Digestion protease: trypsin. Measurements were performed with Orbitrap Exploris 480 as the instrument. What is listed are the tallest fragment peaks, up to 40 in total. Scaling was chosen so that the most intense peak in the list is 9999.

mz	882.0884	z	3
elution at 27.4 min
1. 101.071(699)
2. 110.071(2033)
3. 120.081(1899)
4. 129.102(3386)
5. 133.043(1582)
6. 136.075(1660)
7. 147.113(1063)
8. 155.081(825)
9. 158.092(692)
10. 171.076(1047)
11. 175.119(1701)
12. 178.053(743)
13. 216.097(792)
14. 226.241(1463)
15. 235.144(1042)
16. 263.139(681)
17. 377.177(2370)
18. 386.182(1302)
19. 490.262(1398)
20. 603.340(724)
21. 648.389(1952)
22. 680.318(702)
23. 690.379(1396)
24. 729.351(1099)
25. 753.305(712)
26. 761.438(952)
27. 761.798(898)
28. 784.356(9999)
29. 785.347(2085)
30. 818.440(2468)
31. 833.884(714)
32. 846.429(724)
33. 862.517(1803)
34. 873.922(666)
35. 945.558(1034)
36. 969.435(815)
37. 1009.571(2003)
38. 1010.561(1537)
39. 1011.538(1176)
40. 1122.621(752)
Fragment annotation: 147.113 y1 | 648.389 y6 | 862.517 y8 | 1009.571 y9 | 1122.621 y10 | 386.182 b3 | 729.351 b6 | 761.798 b13(2+) | 129.102 y1-18 | 945.558 y9-64 | 603.340 y11-18(2+) | 753.305 b13-17(2+) | 110.071 immonium H | 120.081 immonium F | 133.043 immonium C(cam)
Possible peptides:
- TFHETLNC(cam)C(cam)GSNTLM(ox)TLTTSVLK, probability 0.90
Monoisotopic mass: 2643.2343 Da
Precursor mass error: +3.4 ppm
Explained intensity: 37%